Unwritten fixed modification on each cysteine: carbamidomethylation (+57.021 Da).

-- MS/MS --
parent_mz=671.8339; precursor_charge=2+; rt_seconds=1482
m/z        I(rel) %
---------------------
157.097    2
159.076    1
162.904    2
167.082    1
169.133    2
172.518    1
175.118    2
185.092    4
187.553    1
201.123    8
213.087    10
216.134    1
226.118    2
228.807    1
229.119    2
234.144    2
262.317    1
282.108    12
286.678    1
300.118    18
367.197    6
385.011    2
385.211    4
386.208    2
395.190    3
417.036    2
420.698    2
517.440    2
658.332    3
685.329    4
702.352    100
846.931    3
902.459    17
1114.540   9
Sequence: VEPDSIPTNTNR - 0.55 / another sequence or form - 0.45
Observed mass: 1341.653 Da
Peaks accounted for:
ion	m/z
y1 +R	175.118
y6	702.352
y8 +SI	902.459
y10 +PD	1114.540
b2 +VE	229.119
y6-17	685.329
a2	201.123
internal PD-28	185.092
internal PD	213.087
internal PDS-18	282.108
internal PDS	300.118

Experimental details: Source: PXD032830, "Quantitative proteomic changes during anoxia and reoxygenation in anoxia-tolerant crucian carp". Sample details: organism: Carassius carassius. Digest: trypsin. Instrument = Q Exactive.